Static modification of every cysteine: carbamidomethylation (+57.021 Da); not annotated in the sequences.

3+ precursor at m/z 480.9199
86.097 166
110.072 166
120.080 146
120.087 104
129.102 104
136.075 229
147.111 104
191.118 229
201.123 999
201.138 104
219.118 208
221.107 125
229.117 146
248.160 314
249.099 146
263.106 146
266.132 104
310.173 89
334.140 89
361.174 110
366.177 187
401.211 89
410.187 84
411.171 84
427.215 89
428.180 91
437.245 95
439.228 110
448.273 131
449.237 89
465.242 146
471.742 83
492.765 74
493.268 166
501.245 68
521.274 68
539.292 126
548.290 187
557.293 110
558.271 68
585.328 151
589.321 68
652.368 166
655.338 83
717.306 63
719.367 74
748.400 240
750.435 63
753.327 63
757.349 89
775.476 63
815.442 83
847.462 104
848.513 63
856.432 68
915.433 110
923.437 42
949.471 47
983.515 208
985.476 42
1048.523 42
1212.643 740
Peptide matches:
- DIVEHVYHSITK, almost certain
Monoisotopic mass: 1439.7409 Da; Matched intensity: 54%; Bond coverage: 9 of 11; Observed mass: 1439.738 Da; Residues whose order the peaks leave open: D1-I2, S9-I10
Fragment assignments:
86.097	immonium L/I
110.072	immonium H
129.102	y1-H2O
136.075	immonium Y
147.111	y1
201.123	a2
229.117	b2
248.160	y2
310.173	b3-H2O
366.177	y6-NH3²⁺
439.228	b4-H2O
448.273	y4
465.242	int VEHV
492.765	y8²⁺
501.245	int YHSI
548.290	y9-H2O²⁺
557.293	y9²⁺
585.328	y5
748.400	y6
847.462	y7
856.432	b7
1212.643	y10

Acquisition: Taxon: Schistosoma haematobium. Adult/egg ES from 72 h serum-free Basch culture, tegument by freeze/thaw/vortex, SEA by urea/SDS lysis; OFFGEL fractionation (24 fractions) or in-solution trypsin digest; C18 nanoLC, TripleTOF 5600 DDA (IDA, top 20). Recorded for this sample: run type: fraction series; strain: Egyptian strain; extract: OFFGEL fraction, trypsin digest; fraction: 13. Protease for the digest: trypsin. Acquisition instrument: TripleTOF 5600.